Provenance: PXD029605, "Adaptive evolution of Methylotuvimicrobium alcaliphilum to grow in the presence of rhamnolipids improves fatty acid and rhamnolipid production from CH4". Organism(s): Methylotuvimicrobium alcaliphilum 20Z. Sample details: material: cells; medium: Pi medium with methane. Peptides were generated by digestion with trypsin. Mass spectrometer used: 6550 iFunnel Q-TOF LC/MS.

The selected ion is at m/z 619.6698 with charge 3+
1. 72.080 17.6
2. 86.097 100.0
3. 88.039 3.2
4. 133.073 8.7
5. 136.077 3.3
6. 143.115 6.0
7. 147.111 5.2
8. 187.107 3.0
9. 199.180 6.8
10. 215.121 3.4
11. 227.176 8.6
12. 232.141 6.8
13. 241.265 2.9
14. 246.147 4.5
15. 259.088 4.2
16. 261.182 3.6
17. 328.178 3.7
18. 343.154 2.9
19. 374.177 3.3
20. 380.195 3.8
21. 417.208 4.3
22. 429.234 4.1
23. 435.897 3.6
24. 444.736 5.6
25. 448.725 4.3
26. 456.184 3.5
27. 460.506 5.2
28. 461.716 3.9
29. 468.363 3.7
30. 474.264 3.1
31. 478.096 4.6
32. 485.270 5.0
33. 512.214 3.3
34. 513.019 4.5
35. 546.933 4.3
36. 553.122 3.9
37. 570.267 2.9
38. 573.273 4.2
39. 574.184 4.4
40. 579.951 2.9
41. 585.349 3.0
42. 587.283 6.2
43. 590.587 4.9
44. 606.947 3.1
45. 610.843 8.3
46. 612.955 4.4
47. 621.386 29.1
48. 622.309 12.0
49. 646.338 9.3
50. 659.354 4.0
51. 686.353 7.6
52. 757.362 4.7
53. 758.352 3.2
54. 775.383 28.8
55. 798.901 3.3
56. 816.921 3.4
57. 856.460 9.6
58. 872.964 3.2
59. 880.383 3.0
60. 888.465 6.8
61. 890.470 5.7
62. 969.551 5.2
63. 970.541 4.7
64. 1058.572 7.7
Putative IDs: {"ILGMGDVLGLIEEIEQK": "near certain"}
Elemental formula: C82H141N19O27S
Calculated monoisotopic mass: 1855.9965 Da
Cleavages seen: 9 of 16
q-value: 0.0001
Protein: Signal recognition particle protein (ffh, G4T224)
Residues: 294-310
Species: Methylotuvimicrobium alcaliphilum
Identified fragments:
immonium L/I 86.097
y6 775.383
immonium V 72.080
b9 856.460
y5 646.338
b2 227.176
y9 1058.572
b7 686.353
y7 888.465
a2 199.180
b6 587.283
y7++ 444.736
b10 969.551
y1 147.111
y6-H2O 757.362
immonium D 88.039
y6-NH3 758.352